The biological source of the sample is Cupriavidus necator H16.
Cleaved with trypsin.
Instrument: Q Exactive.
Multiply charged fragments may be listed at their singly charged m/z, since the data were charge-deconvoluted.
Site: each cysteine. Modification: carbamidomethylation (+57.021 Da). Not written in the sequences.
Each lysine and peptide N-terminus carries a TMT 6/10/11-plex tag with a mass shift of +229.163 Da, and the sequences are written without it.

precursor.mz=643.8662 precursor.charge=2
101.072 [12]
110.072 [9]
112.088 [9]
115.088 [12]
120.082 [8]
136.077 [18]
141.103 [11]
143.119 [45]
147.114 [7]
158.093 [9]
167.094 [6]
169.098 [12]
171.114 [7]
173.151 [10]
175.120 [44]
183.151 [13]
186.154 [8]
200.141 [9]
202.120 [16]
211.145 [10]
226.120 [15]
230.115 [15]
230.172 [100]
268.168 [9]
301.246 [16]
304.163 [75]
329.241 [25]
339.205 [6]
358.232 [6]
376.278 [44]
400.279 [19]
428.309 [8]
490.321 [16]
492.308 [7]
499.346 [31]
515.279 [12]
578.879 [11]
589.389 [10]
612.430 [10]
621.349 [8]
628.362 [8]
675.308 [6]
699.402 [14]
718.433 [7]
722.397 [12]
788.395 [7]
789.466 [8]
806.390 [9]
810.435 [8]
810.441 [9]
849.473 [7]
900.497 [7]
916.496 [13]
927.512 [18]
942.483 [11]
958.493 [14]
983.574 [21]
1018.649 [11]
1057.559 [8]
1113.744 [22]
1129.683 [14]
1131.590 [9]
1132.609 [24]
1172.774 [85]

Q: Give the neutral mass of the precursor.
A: By the relation M = (m/z − 1.00728) × 2, M is 1285.718 Da.

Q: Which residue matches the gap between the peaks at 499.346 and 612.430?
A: Gap: 113.084 | Match: leucine or isoleucine (L/I) | Residue mass: 113.084

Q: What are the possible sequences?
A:
#1 VAVIGGAADER [99%]

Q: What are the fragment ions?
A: 112.09 [immonium R-NH3] | 158.09 [y1-NH3] | 175.12 [y1] | 230.17 [cleaved tag] | 301.25 [a1] | 304.16 [y2] | 329.24 [b1] | 400.28 [b2] | 499.35 [b3] | 612.43 [b4] | 675.31 [y7] | 788.40 [y8] | 958.49 [y10] | 983.57 [b9]

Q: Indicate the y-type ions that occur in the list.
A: y1, y2, y7, y8 and y10.

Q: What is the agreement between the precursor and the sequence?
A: Against the calculated m/z of 643.8669, the error is -1.1 ppm.